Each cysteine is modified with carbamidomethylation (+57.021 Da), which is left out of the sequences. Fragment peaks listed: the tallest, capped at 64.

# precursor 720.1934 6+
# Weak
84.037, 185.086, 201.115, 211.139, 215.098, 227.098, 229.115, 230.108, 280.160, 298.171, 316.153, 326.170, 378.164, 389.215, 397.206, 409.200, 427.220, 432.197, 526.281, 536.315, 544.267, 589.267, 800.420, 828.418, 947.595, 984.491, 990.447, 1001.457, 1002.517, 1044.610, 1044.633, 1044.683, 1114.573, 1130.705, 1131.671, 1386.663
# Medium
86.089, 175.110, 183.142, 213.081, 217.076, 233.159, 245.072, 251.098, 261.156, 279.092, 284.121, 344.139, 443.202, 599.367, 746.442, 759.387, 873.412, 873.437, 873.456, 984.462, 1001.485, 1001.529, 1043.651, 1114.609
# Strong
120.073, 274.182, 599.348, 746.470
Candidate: FLGPEIFFHPEFANPDFTQPISEVVDEVIQNCPIDVR
Probability correct: 0.90
Modified residues: only the fixed ones
Precursor error: +5.4 ppm
Matched intensity: 30%
Backbone bonds with an ion: 10 of 36
Organism: Homo sapiens
Measured neutral mass: 4315.117 Da
Peak assignments:
y2: 274.182
y5: 599.348
y7: 873.437
y6: 759.387
y8: 1001.485
y8-NH3: 984.462
b2: 261.156
int. GPE: 284.121
y9: 1114.573
int. PISE: 427.220
y3: 389.215
y14++: 828.418
y17-NH3++: 984.491
int. PID: 326.170
int. LGPE: 397.206
b5: 544.267

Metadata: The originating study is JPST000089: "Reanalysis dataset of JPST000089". Origin (species): Homo sapiens. Conditions of this sample: strain: TIG-120; material: dermal fibroblast cells. Protein digestion was performed with trypsin. The mass spectrometer was TripleTOF 5600.